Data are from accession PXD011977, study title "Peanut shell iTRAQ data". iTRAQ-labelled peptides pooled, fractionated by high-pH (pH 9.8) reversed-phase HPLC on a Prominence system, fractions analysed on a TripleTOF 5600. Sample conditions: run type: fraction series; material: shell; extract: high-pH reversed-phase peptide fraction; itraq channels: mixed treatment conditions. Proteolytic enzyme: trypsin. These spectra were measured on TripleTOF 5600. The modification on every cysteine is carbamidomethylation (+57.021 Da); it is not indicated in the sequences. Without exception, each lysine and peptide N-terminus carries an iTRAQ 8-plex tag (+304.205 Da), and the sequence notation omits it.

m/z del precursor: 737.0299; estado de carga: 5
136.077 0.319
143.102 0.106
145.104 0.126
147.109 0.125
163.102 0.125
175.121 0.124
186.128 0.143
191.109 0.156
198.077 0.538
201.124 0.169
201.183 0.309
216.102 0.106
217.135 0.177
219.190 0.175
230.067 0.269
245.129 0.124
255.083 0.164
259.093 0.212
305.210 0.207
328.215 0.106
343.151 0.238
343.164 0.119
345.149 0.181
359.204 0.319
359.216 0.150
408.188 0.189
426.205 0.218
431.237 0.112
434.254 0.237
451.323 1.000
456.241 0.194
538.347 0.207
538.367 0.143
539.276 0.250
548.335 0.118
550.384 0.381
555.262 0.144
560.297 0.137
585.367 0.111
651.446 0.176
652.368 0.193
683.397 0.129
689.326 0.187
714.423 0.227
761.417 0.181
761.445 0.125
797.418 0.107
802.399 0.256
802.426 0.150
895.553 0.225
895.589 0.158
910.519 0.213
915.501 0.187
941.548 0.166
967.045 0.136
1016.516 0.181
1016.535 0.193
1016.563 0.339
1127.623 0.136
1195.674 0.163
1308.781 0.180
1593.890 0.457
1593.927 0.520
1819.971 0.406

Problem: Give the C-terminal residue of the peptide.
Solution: K, that is, lysine.

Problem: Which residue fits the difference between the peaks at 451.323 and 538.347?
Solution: That is a gap of 87.024, so it matches serine (S) (residue mass 87.032).

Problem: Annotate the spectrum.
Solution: 305.210 intact tag; 434.254 b1; 451.323 y1; 456.241 ELVN internal; 538.347 y2; 651.446 y3; 652.368 PELVNV internal; 683.397 b7^2+; 895.553 y5; 967.045 b12^2+; 1016.563 b13^2+; 1195.674 b5; 1308.781 b6; 1593.890 b9; 1819.971 b11

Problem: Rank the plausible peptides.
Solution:
- EAKEEIGLDPELVNVVTVLEPFLSK: confident, 99%